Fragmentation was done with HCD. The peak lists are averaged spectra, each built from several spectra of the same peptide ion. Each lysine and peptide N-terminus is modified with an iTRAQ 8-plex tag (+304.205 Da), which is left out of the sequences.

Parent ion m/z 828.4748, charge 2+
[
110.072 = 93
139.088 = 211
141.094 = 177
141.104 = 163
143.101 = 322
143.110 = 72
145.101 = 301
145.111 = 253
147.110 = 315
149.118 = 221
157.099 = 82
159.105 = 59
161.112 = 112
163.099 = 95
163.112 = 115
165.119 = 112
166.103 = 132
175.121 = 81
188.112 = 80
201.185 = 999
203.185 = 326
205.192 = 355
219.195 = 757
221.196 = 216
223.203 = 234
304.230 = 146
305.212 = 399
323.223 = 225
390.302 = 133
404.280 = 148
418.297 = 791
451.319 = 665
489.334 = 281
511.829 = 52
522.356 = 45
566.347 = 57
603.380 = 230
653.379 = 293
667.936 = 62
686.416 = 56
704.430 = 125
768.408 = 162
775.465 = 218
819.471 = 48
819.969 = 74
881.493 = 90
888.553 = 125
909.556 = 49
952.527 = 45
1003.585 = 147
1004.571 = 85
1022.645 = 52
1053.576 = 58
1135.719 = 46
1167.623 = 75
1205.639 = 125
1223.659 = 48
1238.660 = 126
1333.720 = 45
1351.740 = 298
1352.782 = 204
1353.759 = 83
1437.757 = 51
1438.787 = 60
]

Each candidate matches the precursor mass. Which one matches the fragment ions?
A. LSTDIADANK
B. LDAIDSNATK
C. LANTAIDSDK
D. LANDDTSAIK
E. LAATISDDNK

Option C.

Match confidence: almost certain
Fragment ions:
- 451.319: y1 +K
- 566.347: y2 +D
- 653.379: y3 +S
- 768.408: y4 +D
- 881.493: y5 +I
- 952.527: y6 +A
- 1053.576: y7 +T
- 1167.623: y8 +N
- 1238.660: y9 +A
- 418.297: b1 +L
- 489.334: b2 +A
- 603.380: b3 +N
- 704.430: b4 +T
- 775.465: b5 +A
- 888.553: b6 +I
- 1003.585: b7 +D
- 1205.639: b9 +SD
- 686.416: b4-H2O
- 390.302: a1
- 819.471: prec-H2O++
- 819.969: prec-NH3++
- 305.212: cleaved tag